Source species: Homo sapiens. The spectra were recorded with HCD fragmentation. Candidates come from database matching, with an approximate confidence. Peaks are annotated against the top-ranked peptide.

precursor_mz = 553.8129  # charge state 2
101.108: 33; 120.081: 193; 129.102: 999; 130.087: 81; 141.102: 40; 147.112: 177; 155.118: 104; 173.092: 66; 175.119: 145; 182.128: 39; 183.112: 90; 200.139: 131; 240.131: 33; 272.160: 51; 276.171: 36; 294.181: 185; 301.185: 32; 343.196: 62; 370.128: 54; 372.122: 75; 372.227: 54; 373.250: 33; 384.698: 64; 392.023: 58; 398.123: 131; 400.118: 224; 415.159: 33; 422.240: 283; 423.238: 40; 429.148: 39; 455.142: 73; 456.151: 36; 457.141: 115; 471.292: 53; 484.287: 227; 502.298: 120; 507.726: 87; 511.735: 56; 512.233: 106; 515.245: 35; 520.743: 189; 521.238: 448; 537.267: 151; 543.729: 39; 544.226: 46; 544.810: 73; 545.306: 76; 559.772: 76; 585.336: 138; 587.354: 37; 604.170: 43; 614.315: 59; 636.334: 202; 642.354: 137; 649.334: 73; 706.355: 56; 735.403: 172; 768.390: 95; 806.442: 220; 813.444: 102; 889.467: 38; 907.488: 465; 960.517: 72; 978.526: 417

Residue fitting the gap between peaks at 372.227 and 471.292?
Gap of 99.065 observed, consistent with residue mass 99.068 for valine (V).

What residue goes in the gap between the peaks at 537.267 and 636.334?
The spacing of 99.067 matches valine (V), whose residue mass is 99.068.

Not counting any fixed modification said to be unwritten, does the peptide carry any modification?
Modifications to report: none.

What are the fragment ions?
147.11,y1
294.18,y2
422.24,y4
537.27,y5
636.33,y6
735.40,y7
806.44,y8
907.49,y9
978.53,y10
200.14,b2
301.19,b3
372.23,b4
471.29,b5
343.20,b7 2+
813.44,b9
960.52,b10
129.10,y1-H2O
130.09,y1-NH3
276.17,y2-H2O
182.13,b2-H2O
183.11,b2-NH3
101.11,a1
544.81,precursor-H2O 2+
173.09,internal-AT
272.16,internal-TAV
120.08,imm F

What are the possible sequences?
1. KATAVVDGAFK, probability 99%